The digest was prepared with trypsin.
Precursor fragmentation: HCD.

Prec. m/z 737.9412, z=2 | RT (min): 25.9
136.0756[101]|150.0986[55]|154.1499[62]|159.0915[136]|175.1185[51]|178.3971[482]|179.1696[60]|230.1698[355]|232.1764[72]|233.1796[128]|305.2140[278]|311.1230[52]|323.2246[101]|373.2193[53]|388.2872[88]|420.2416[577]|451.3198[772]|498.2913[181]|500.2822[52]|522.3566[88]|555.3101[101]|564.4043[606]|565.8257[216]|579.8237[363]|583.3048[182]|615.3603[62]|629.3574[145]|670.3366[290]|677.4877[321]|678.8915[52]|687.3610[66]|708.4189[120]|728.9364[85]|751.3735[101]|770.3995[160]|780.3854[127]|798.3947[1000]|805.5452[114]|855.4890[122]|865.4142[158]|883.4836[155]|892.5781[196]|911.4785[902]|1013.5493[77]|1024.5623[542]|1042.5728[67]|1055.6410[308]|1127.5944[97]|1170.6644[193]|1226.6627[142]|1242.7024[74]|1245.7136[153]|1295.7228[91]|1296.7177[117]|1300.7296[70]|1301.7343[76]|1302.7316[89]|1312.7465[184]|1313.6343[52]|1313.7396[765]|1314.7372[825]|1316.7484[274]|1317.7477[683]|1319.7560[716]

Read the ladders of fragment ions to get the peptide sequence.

The precursor ion at m/z 737.9412 carries charge 2+, so its neutral mass is 1473.868 Da.

y series, C-terminal residue first, counted from water plus a proton (19.018):
y1 451.3198: +432.3020 = K(+304.21)
y2 564.4043: +113.0845 = L/I
y3 677.4877: +113.0834 = L/I
y4 805.5452: +128.0575 = Q
y5 892.5781: +87.0329 = S
y6 1055.6410: +163.0629 = Y
From the final y ion to the full peptide (MH+): 419.23 = D with the terminal +304.21

The b ladder begins at 1.007 (a proton) and is read from the N-terminus:
b1 420.2416: +419.2343 = D with the terminal +304.21
b2 583.3048: +163.0632 = Y
b3 670.3366: +87.0318 = S
b4 798.3947: +128.0581 = Q
b5 911.4785: +113.0838 = L/I
b6 1024.5623: +113.0838 = L/I
The last b ion falls 432.30 short of MH+ minus water, which corresponds to K(+304.21)

With a calculated mass of 1473.869 Da, [TMTpro]-DYSQILK[TMTpro] is the matched peptide. The ladders do not distinguish L from I.

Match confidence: almost certain
Fragment assignments:
mz,ion
798.39,b4
911.48,b5
451.32,y1
564.40,y2
420.24,b1
1024.56,b6
677.49,y3
1055.64,y6
670.34,b3
305.21,whole tag
892.58,y5
583.30,b2
770.40,a4
883.48,a5
780.39,b4-H2O
805.55,y4
136.08,immonium Y
555.31,a2
728.94,prec-H2O^2